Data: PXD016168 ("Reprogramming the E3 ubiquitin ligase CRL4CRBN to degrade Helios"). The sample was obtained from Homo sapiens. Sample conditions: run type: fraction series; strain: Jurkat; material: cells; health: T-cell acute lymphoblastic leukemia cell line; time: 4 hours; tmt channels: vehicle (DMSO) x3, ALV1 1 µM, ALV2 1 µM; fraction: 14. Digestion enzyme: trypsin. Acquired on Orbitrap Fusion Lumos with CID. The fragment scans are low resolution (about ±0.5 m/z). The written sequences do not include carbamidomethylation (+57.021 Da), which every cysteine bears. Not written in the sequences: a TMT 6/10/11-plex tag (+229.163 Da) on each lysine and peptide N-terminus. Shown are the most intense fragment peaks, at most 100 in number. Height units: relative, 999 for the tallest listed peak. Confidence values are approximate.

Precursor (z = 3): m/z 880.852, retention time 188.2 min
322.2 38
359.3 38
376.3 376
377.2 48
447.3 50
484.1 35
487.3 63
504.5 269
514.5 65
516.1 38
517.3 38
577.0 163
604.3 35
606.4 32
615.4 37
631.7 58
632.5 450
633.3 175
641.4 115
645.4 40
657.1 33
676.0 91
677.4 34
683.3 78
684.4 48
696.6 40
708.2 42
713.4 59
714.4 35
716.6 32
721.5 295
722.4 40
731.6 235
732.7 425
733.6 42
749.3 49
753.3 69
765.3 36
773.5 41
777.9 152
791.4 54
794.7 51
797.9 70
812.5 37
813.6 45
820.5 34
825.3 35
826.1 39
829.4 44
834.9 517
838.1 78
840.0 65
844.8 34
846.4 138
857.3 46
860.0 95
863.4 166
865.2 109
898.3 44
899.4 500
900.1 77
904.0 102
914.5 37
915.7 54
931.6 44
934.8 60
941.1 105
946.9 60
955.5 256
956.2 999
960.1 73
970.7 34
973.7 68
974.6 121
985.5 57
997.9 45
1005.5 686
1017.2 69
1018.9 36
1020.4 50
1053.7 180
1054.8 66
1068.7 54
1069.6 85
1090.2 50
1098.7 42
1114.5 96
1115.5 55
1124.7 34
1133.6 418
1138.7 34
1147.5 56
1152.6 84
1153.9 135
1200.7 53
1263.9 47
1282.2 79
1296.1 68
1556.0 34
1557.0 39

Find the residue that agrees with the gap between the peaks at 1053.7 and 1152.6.
The gap comes to 98.9. The residue that fits is valine (V), residue mass 99.1.

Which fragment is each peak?
376.3 y1 +K; 504.5 y2 +Q; 632.5 y3 +Q; 731.6 y4 +V; 973.7 y6 +EI; 812.5 b5; 1053.7 b8 +AGL; 1152.6 b9 +V; 577.0 b9++; 641.4 b10++ +E; 721.5 b11++ +C; 777.9 b12++ +L; 834.9 b13++ +L; 899.4 b14++ +E; 1005.5 b16++ +IV; 1133.6 b18++ +QQ; 359.3 y1-NH3; 615.4 y3-NH3; 1068.7 y7-H2O; 1263.9 b10-H2O; 955.5 b15++ or y6-H2O; 377.2 y1 isotope; 633.3 y3 isotope; 1054.8 b8 isotope

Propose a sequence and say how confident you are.
LQLVEAGLVECLLEIVQQK (99%)

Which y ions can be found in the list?
y1, y2, y3, y4 and y6.

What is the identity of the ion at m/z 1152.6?
The peak at m/z 1152.6 belongs to b9, i.e. the first 9 residues (LQLVEAGLV), charge 1+.